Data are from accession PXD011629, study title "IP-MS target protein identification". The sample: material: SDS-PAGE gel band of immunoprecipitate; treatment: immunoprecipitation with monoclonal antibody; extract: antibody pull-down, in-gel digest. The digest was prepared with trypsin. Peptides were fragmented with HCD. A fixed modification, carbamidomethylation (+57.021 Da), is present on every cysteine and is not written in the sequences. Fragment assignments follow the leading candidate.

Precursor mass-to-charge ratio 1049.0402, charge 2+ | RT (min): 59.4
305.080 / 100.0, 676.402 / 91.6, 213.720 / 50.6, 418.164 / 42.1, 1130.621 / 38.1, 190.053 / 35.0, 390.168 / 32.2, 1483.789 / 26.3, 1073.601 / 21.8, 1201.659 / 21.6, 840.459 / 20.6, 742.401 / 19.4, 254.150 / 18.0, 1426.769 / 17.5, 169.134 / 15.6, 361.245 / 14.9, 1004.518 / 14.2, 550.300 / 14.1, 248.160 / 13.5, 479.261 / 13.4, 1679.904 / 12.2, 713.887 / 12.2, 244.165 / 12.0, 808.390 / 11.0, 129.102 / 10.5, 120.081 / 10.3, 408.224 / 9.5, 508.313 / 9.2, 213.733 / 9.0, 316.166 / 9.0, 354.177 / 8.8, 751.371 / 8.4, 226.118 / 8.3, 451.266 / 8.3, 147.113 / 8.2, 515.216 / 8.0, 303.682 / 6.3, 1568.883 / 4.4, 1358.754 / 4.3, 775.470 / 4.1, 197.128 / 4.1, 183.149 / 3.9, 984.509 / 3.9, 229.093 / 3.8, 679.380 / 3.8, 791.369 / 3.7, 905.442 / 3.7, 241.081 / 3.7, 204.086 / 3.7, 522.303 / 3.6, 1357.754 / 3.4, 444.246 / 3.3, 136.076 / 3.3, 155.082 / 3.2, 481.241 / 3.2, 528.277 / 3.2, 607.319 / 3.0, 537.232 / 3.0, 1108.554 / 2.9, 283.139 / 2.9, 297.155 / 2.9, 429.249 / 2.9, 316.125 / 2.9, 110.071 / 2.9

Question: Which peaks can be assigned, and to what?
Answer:
147.113: y_1 +K
248.160: y_2 +T
361.245: y_3 +L
508.313: y_4 +F
676.402: y_6 +PA
775.470: y_7 +V
1073.601: y_10 +PSN
1130.621: y_11 +G
1201.659: y_12 +A
1426.769: y_15 +PGA
713.887: y_15^2
1483.789: y_16 +G
742.401: y_16^2
1679.904: y_18 +PV
840.459: y_18^2
190.053: b_1 +[Acetyl]-M[Oxidation]
305.080: b_2 +D
418.164: b_3 +L
515.216: b_4 +P
129.102: y_1-18
241.081: b_2-64
390.168: a_3
155.082: GP internal
169.134: PV-28 internal
197.128: PV internal
226.118: PGA internal
254.150: PVG internal
283.139: GPGA internal
297.155: PGAA internal
316.166: PAF internal
354.177: PGAAG internal
408.224: PVGPG internal
429.249: PAFL internal
479.261: PVGPGA internal
120.081: immonium F

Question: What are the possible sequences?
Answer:
#1 [Acetyl]-M[Oxidation]DLPVGPGAAGPSNVPAFLTK (99%)

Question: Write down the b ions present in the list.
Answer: b1, b2, b3 and b4.

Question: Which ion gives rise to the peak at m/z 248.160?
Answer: The signal at m/z 248.160 corresponds to y_2, namely the last 2 residues (TK), charge 1+.

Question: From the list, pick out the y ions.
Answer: y1, y2, y3, y4, y6, y7, y10, y11, y12, y15, y16 and y18.

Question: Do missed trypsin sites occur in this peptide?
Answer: No missed cleavages.